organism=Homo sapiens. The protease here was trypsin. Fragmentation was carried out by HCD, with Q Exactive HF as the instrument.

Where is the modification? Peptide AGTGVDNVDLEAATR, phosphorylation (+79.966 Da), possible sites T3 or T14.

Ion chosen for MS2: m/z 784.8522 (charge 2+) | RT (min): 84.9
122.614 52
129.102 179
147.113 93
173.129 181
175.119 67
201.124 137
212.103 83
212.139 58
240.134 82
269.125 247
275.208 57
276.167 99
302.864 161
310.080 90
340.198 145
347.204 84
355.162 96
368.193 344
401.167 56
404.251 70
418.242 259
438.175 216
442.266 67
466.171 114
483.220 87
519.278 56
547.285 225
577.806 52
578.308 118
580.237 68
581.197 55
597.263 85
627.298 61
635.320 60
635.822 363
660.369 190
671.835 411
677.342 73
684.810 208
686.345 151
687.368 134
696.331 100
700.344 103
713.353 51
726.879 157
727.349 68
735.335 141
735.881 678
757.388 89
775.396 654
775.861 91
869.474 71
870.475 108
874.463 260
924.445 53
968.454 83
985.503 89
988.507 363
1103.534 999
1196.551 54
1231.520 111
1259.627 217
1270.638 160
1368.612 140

With the modification at T3, the peptide reads AGT(ph)GVDNVDLEAATR. Evidence: y7+ at 775.396, y9+ at 988.507 and y10+ at 1103.534. Fits T3. Does not fit T14.

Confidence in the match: 0.99
Ion assignments: {"175.119": "y1+", "212.103": "b3-H3PO4+", "269.125": "b4-H3PO4+", "276.167": "y2+", "310.080": "b3+", "347.204": "y3+", "368.193": "b5-H3PO4+", "418.242": "y4+", "438.175": "a5+", "466.171": "b5+", "483.220": "b6-H3PO4+", "547.285": "y5+", "581.197": "b6+", "597.263": "b7-H3PO4+", "660.369": "y6+", "671.835": "y13-H3PO4++", "696.331": "b8-H3PO4+", "700.344": "y14-H3PO4++", "757.388": "y7-H2O+", "775.396": "y7+", "874.463": "y8+", "924.445": "b10-H3PO4+", "988.507": "y9+", "1103.534": "y10+", "1259.627": "y12+"}